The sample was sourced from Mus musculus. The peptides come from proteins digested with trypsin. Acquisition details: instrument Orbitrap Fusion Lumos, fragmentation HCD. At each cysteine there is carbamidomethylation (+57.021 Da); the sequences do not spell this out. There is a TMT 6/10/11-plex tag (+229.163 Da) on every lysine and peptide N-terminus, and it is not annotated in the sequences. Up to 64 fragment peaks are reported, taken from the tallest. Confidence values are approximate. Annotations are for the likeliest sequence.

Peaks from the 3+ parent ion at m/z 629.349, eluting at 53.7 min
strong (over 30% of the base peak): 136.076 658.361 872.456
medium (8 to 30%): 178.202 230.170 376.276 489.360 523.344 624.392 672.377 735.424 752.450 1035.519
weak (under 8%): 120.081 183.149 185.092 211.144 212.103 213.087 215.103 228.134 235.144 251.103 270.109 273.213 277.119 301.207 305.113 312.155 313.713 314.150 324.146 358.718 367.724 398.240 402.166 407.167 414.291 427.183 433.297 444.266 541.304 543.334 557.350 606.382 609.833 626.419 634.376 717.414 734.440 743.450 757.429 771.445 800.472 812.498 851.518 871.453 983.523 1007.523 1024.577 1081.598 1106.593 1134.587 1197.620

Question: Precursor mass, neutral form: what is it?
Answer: Take the m/z, subtract 1.00728, multiply what remains by 3, and you get 1885.025 Da.

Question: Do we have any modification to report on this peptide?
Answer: The answer is no.

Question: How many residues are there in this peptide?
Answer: The peptide has 12 residues.

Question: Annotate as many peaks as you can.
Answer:
mz,ion
120.081,immonium F
136.076,immonium Y
215.103,internal-DV
228.134,internal-VQ
230.170,whole tag
273.213,a1
301.207,b1
367.724,y4-H2O++
376.276,y1
414.291,b2
523.344,y2
543.334,b3
606.382,y3-H2O
624.392,y3
658.361,b4
734.440,y4-H2O
735.424,y4-NH3
752.450,y4
757.429,b5
851.518,y5
872.456,b6
1007.523,a7
1035.519,b7
1106.593,a8
1134.587,b8

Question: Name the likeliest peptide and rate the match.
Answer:
  ALEDVDYVQTFK (0.99)

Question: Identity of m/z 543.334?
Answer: m/z 543.334: b3, the first 3 residues (ALE), charge 1+.

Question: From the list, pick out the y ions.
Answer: y1, y2, y3, y4 and y5.

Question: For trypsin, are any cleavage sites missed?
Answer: There are none.